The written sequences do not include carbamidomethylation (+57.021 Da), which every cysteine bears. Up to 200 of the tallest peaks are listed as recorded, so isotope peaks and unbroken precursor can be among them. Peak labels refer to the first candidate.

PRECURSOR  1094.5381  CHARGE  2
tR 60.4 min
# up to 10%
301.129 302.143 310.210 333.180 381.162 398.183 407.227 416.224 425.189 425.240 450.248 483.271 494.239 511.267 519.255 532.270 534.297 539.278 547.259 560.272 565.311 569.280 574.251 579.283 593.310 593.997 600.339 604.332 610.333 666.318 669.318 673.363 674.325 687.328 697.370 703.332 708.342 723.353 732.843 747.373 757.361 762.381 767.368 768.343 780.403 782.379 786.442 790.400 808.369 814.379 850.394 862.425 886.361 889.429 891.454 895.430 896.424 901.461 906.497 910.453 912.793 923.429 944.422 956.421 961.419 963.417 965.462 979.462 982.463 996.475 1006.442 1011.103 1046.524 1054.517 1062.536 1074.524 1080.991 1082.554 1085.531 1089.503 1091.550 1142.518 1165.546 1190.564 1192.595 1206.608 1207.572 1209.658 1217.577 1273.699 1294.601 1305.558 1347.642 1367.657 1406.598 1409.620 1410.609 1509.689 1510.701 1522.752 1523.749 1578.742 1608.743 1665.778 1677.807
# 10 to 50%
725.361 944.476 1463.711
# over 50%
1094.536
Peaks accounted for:
y3: 450.248
y4: 579.283
y5: 666.318
y6: 767.368
y8: 895.430
y9: 982.463
y11: 1192.595
y14: 1463.711
y15: 1578.742
y16: 1677.807
y18^2: 944.476
b2: 301.129
b3: 398.183
b4: 511.267
b5: 610.333
b6: 725.361
b9: 996.475
b11: 1206.608
b15: 1522.752
y10-H2O^2: 539.278
y14-H2O^2: 723.353
b3-NH3: 381.162
b4-NH3: 494.239
b5-NH3: 593.310
b6-NH3: 708.342
b9-NH3: 979.462
a4: 483.271
a6: 697.370
precursor-H2O^2: 1085.531
precursor^2: 1094.536
internal-PLV: 310.210
internal-PLVD: 425.240
b15 isotope: 1523.749
Leading candidate: WNPLVDPSSPISGATSEFQR (firm)
Theoretical neutral mass: 2187.0596 Da
Mass error: +0.9 ppm
Share of listed intensity explained: 79%
Measured neutral mass: 2187.062 Da
Order taken from the database: W1-N2, P7-S9, P10-I11, G13-A14, F18-R20

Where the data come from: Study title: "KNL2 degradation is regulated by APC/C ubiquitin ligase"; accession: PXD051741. organism=Arabidopsis thaliana. Enzyme: trypsin. The peptides were measured on maXis.